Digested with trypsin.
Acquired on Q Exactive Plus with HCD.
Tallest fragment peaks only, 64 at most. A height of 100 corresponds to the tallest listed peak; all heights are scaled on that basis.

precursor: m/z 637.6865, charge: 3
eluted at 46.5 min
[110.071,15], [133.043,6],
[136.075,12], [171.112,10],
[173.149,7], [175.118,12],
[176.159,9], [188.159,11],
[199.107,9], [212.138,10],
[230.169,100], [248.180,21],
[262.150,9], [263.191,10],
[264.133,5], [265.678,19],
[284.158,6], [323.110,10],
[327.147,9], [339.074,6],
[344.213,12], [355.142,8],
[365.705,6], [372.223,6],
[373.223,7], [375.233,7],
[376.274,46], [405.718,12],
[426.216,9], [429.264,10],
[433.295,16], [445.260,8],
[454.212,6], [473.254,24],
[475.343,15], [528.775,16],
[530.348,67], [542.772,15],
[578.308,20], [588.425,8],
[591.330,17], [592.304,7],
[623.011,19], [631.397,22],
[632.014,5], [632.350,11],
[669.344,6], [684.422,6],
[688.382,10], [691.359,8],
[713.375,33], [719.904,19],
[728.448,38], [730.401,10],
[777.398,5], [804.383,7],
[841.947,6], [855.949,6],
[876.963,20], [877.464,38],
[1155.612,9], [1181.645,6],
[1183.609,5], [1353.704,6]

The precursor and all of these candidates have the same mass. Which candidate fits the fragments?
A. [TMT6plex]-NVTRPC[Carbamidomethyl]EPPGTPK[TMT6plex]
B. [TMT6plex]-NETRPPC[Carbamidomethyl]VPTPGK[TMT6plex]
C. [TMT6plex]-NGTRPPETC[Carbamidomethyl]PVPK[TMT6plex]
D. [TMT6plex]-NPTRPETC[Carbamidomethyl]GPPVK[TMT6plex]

B, that is, [TMT6plex]-NETRPPC[Carbamidomethyl]VPTPGK[TMT6plex].

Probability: 99%
Explained peaks: whole tag 230.169 | y(3) 530.348 | y(1) 376.274 | y(5) 728.448 | b(4)-NH3 713.375 | b(2) 473.254 | y(4) 631.397 | y(3)++ 265.678 | y(11)++ 719.904 | y(9)++ 591.330 | y(2) 433.295 | b(7)++ 542.772 | b(1) 344.213 | b(5)-NH3++ 405.718 | p-NH3+++ iso1 632.350 | int(PT-CO) 171.112 | b(4) 730.401 | int(PT) 199.107 | a(8) 1155.612 | int(PPC[Carbamidomethyl]) 355.142 | a(2) 445.260 | b(10)++ 691.359 | b(8)++ 592.304 | b(4)++ 365.705 | y(9) 1181.645 | imm. C(cam) 133.043 | int(PPC[Carbamidomethyl]V) 454.212 | p-NH3+++ 632.014 | b(8) 1183.609